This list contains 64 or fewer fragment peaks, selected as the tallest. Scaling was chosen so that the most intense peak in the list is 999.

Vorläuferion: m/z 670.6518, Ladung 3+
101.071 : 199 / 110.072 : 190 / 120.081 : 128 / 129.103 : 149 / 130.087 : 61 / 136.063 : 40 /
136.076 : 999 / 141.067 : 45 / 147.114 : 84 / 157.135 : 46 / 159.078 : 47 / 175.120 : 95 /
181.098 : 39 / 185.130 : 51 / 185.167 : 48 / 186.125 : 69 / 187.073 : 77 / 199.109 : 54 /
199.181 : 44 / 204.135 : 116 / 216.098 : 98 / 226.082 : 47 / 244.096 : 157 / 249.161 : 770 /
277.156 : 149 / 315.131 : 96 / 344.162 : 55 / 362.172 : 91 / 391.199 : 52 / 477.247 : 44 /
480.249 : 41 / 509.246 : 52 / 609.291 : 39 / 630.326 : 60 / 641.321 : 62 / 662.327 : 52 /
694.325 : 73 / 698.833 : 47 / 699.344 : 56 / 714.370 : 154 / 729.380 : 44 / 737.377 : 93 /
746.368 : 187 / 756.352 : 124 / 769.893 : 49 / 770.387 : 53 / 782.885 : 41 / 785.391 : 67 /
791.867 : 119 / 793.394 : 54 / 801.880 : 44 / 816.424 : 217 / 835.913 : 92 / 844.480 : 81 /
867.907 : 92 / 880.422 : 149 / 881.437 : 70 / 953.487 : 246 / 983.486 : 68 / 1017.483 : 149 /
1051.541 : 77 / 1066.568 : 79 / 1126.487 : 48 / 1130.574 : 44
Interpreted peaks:
immonium Q	101.071
y1-H2O	129.103
immonium F	120.081
y13²⁺	756.352
y14²⁺	791.867
y2	204.135
b3	315.131
y6	737.377
y1	147.114
b2	187.073
y9	1051.541
y2-H2O	186.125
y11²⁺	641.321
y1-NH3	130.087
y12²⁺	698.833
a2	159.078
y4	480.249
y5	609.291
First choice: ADQLAN[Deamidated]DTENSIKEFEGK
Probability: 50%
Other candidates: ADQLAN[Deamidated]DTENSLKEFEGK - 50%
Leucine and isoleucine cannot be told apart here.
Precursor neutral mass: 2008.934 Da

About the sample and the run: Origin (species): Saccharomyces cerevisiae. Enzyme used for proteolysis: trypsin. Precursors were fragmented using HCD.